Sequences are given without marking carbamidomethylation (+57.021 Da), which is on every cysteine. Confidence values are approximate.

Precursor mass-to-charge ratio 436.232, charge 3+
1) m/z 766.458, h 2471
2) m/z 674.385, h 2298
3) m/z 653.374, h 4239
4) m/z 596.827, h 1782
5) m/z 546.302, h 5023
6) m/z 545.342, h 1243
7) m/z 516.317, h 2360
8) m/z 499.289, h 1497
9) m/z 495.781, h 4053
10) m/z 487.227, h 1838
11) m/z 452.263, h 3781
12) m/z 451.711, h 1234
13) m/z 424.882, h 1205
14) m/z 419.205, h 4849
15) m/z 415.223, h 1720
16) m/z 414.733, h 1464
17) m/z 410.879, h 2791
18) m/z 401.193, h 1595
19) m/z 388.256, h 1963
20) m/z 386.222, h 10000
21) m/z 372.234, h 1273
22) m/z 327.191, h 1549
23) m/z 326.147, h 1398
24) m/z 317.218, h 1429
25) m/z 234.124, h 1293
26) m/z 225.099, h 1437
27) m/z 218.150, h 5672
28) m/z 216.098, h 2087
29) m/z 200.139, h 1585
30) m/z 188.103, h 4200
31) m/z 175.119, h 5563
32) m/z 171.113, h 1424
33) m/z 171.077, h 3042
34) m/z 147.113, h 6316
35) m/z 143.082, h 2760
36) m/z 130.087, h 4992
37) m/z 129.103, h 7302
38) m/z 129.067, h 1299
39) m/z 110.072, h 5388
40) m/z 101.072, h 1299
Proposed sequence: NTTSHLHQAVAK
Match confidence: 0.90
Elemental formula: C55H91N19O18
Bonds covered: 11 of 11
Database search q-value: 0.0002
Order not fixed by the main ion series: none
Peak annotations: 101.07 imm Q | 110.07 imm H | 129.10 y1-H2O | 130.09 y1-NH3 | 147.11 y1 | 171.11 internal-AV | 188.10 a2 | 200.14 y2-H2O | 216.10 b2 | 218.15 y2 | 225.10 internal-SH | 317.22 y3 | 326.15 internal-TSH | 327.19 y6^2+ | 388.26 y4 | 451.71 b8-NH3^2+ | 452.26 y8^2+ | 487.23 b9-NH3^2+ | 495.78 y9^2+ | 499.29 y5-NH3 | 516.32 y5 | 546.30 y10^2+ | 596.83 y11^2+ | 653.37 y6 | 766.46 y7

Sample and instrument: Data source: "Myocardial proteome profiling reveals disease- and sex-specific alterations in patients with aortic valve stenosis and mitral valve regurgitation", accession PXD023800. Sample: Homo sapiens. Conditions of this sample: run type: pooled QC; method: Q Exactive HF-X, label-free data-dependent acquisition, unfractionated. Protein digestion was performed with trypsin. Frag. method: HCD.